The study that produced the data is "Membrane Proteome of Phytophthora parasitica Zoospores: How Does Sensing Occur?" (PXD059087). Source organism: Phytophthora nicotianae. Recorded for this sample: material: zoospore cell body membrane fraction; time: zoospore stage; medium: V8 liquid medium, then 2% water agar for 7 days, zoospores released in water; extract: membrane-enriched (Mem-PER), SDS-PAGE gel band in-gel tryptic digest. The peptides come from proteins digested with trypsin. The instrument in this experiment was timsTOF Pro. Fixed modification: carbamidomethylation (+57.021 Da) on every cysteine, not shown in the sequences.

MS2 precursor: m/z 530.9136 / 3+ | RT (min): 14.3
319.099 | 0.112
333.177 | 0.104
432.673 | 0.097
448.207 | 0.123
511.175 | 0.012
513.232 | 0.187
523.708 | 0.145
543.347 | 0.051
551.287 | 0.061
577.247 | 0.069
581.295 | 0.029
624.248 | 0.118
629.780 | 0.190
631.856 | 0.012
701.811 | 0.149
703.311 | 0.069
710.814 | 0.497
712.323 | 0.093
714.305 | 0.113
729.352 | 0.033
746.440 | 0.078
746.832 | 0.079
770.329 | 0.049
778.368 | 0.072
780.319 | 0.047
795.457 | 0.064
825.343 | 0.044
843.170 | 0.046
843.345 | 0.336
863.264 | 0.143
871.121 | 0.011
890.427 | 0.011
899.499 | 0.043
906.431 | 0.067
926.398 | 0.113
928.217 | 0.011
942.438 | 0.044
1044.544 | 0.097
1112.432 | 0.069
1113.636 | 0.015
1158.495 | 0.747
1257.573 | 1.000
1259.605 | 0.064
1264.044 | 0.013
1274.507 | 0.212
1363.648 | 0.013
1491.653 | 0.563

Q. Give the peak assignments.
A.
333.177 y_3
448.207 y_4
577.247 y_5
714.305 y_6
843.345 y_7
1158.495 y_10
1257.573 y_11
710.814 y_12^2+
1491.653 y_13
629.780 b_11^2+
825.343 y_7-18
513.232 y_9-18^2+
701.811 y_12-18^2+
511.175 internal EHED

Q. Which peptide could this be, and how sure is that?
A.
1. VAYVDTVEHEDGEK: firm, 99%

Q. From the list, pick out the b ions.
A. b11.

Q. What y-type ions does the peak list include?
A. y3, y4, y5, y6, y7, y10, y11, y12 and y13.

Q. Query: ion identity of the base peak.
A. At m/z 1257.573: y_11, corresponding to the last 11 residues (VDTVEHEDGEK), charge 1+.

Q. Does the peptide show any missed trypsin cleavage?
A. None.